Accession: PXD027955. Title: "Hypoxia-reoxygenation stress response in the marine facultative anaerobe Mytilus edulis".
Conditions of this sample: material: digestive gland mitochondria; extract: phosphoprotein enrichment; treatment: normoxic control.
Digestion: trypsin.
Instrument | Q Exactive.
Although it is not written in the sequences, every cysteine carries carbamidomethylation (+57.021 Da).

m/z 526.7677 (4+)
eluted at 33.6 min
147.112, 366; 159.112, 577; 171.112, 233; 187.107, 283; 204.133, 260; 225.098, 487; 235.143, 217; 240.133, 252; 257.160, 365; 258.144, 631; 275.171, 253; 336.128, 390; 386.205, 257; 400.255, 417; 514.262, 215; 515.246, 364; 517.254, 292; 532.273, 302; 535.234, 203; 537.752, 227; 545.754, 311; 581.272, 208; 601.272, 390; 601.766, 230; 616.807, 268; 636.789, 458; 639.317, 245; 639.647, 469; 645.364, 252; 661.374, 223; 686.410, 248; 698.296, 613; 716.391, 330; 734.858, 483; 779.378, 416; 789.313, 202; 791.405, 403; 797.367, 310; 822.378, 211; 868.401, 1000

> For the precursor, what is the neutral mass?
A neutral mass of 2103.042 Da follows from (m/z − 1.00728) × 4.

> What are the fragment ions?
m/z 147.112: y1 +K
m/z 275.171: y2 +Q
m/z 532.273: y4 +QE
m/z 716.391: y6 +AI
m/z 734.858: y12++
m/z 791.405: y13++ +I
m/z 171.112: b2 +GL
m/z 386.205: b4 +QS
m/z 257.160: y2-H2O
m/z 258.144: y2-NH3
m/z 514.262: y4-H2O
m/z 515.246: y4-NH3

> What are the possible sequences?
GLQSHISDREHQAIQEQK
Estimated confidence: 0.99

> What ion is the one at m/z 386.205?
m/z 386.205 is b4: the first 4 residues (GLQS), charge 1+.

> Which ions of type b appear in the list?
b2 and b4.